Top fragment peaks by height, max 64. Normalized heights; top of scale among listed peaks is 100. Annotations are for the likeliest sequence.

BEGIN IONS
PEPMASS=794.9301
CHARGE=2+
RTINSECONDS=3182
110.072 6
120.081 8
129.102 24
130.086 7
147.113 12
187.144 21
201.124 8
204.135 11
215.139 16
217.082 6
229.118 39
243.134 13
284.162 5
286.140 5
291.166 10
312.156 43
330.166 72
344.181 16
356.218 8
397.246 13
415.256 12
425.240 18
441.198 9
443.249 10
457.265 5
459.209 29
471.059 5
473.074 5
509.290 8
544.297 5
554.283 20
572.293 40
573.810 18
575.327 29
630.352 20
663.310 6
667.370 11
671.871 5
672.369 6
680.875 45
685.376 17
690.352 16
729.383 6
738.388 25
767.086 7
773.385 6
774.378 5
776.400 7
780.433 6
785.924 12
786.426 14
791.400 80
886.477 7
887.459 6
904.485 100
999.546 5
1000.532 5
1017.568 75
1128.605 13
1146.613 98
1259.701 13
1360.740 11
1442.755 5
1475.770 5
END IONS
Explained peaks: 129.102 -> y1-H2O, 130.086 -> y1-NH3, 147.113 -> y1, 187.144 -> int TI-CO, 201.124 -> a2, 204.135 -> y2, 215.139 -> int TI, 217.082 -> int DT, 229.118 -> b2, 243.134 -> int IE, 291.166 -> y3, 312.156 -> b3-H2O, 330.166 -> b3, 344.181 -> int TIE, 356.218 -> int IEI, 415.256 -> a4, 425.240 -> b4-H2O, 443.249 -> b4, 457.265 -> int TIEI, 459.209 -> int DTIE, 509.290 -> y9++, 544.297 -> a5, 554.283 -> b5-H2O, 572.293 -> b5, 573.810 -> y10++, 575.327 -> y5, 630.352 -> y11++, 667.370 -> b6-H2O, 671.871 -> y12-H2O++, 672.369 -> y12-H2O++ isotope, 680.875 -> y12++, 685.376 -> b6, 690.352 -> y6, 729.383 -> y13-H2O++, 738.388 -> y13++, 773.385 -> y7-H2O, 774.378 -> y7-NH3, 785.924 -> precursor-H2O++, 786.426 -> precursor-H2O++ isotope, 791.400 -> y7, 886.477 -> y8-H2O, 887.459 -> y8-NH3, 904.485 -> y8, 1017.568 -> y9, 1128.605 -> y10-H2O, 1146.613 -> y10, 1259.701 -> y11, 1360.740 -> y12, 1442.755 -> b13, 1475.770 -> y13
Proposed sequence: IDTIEIITDRQSGK
Probability correct: 0.99
Close rivals: -
Mods: none | Formula: C67H117N19O25 | Calculated monoisotopic mass: 1587.8468 Da | Error: -0.7 ppm | Share of listed intensity explained: 92% | Taxon: Mus musculus | Stretches of unproven order: R10-Q11

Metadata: The sample material stems from Mus musculus. The study asks which proteins bind ARAF in NRAS-mutated mouse melanoma cells. Endogenous ARAF was immunoprecipitated from ARAF-only cells (BRAF and CRAF double knockout, 5 replicates) and from control cells with shRNA knockdown of ARAF (4 replicates). The immune complexes were compared by label-free quantitative LC-MS/MS. Protease used: trypsin. Fragmentation by HCD; spectra measured on Q Exactive HF-X.